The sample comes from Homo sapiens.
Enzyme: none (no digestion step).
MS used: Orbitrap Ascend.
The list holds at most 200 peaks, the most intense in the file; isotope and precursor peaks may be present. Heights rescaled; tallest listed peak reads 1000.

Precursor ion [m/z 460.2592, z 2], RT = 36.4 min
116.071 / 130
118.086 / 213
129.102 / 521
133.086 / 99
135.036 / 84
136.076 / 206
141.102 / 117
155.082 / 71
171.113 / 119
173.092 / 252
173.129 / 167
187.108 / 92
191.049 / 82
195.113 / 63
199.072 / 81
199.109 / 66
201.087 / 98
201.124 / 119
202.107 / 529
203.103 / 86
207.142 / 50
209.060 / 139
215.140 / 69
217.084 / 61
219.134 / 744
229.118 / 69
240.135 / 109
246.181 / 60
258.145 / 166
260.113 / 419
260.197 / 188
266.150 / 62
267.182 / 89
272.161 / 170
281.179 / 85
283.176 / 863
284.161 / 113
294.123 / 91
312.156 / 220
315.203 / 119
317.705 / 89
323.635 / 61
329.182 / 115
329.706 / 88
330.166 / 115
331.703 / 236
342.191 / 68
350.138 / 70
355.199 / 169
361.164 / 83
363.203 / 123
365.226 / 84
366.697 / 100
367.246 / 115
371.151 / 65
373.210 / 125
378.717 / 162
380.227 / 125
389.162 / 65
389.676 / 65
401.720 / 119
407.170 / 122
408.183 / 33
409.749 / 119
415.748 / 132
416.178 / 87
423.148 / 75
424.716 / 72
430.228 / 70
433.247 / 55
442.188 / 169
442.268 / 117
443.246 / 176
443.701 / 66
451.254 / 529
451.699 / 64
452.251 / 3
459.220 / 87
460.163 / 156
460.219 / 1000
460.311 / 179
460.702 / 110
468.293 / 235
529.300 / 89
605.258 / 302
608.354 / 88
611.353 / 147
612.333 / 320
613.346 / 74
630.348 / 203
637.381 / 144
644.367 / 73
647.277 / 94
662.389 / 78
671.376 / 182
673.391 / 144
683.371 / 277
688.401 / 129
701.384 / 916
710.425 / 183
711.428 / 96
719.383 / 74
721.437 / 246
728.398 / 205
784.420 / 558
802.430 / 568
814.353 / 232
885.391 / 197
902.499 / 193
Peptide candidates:
#1 KEALSTATV (prob. 99%)
Chemical formula: C39H70N10O15
Error: +1.8 ppm
Share of listed intensity explained: 32%
From protein: Intermembrane lipid transfer protein VPS13C (VPS13C, Q709C8)
Measured neutral mass: 918.504 Da
Residues whose order the peaks leave open: K1-E2
Marked peaks: 701.384 (b7) | 219.134 (y2) | 802.430 (b8) | 784.420 (b8-H2O) | 451.254 (precursor-H2O 2+) | 612.333 (b6-H2O) | 683.371 (b7-H2O) | 312.156 (b3-NH3) | 118.086 (y1) | 630.348 (b6) | 272.161 (y3-H2O) | 258.145 (b2) | 673.391 (a7) | 373.210 (y4-H2O) | 401.720 (b8 2+) | 201.124 (y2-H2O) | 442.268 (b4) | 329.182 (b3) | 240.135 (b2-H2O) | 529.300 (b5) | 644.367 (y7-H2O) | 342.191 (b7-H2O 2+)